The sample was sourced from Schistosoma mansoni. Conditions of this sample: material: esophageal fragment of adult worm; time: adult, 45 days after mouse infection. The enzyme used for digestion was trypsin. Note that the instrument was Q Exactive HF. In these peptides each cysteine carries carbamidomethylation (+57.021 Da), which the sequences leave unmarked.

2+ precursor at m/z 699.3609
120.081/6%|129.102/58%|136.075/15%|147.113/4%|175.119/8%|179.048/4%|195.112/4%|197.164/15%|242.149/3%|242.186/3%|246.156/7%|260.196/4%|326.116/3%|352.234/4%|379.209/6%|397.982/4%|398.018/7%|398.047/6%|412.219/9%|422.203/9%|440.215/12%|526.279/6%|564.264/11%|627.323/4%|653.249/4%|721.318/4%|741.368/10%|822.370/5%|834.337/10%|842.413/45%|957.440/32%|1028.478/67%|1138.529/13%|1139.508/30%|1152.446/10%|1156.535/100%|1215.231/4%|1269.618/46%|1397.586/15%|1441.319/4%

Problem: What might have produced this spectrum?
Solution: KIQADTNTFFGR
Estimated confidence: confident, 99%

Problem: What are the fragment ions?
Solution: imm F (120.081) | y1 (175.119) | int. IQ (242.149) | b2 (242.186) | b3-H2O (352.234) | y3 (379.209) | y4 (526.279) | y5 (627.323) | y6 (741.368) | y7 (842.413) | y8 (957.440) | y9 (1028.478) | y10-H2O (1138.529) | y10-NH3 (1139.508) | y10 (1156.535) | y11 (1269.618)

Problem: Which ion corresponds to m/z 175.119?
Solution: The ion y1 accounts for m/z 175.119: the last residue (R), charge 1+.

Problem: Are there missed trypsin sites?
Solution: 1 altogether: after K1.

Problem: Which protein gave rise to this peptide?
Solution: Sh3 domain grb2-like protein B1 (Endophilin B1) (G4V6X1), residues 5 to 16 (shared; other genes: 1).

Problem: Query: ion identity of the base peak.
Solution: The ion observed at m/z 1156.535 is y10. It represents the last 10 residues (QADTNTFFGR), charge 1+.